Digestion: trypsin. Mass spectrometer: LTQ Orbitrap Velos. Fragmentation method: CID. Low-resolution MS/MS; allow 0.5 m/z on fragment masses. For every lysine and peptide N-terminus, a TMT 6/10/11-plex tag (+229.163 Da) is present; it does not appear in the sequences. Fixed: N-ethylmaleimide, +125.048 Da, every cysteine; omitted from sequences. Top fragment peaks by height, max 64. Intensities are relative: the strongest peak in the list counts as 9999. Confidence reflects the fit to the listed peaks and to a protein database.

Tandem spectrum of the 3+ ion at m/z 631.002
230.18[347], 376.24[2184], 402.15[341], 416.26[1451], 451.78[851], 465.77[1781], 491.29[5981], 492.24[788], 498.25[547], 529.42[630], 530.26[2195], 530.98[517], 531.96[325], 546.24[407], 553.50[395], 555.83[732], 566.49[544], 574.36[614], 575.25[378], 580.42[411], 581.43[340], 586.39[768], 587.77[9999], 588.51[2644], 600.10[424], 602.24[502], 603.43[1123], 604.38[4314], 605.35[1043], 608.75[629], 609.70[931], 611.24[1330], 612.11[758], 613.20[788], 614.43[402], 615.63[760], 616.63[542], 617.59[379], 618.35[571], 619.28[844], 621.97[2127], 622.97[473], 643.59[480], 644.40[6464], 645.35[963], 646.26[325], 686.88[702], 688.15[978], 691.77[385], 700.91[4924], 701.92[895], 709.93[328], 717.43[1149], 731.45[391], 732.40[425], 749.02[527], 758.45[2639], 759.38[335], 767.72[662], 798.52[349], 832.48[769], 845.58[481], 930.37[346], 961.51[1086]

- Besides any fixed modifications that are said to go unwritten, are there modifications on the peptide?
  Modified: yes (oxidation on M3).

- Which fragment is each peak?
    376.24 y_1
  416.26 b_4²⁺
  465.77 b_5²⁺
  491.29 y_2
  492.24 y_2 13C
  498.25 b_2
  530.26 b_6²⁺
  530.98 y_7²⁺
  586.39 y_3-H2O
  587.77 b_7²⁺
  604.38 y_3
  605.35 y_3 13C
  644.40 b_8²⁺
  700.91 b_9²⁺
  717.43 y_4
  758.45 b_10²⁺
  832.48 y_5
  930.37 b_5
  961.51 y_6

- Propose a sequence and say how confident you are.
  MHM[Oxidation]WVEDLLDK
Conf.: probable, 85%
Next best: M[Oxidation]HMWVEDLLDK [outside chance, 15%]

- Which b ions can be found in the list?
  b2, b4, b5, b6, b7, b8, b9 and b10.

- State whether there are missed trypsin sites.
  It has none.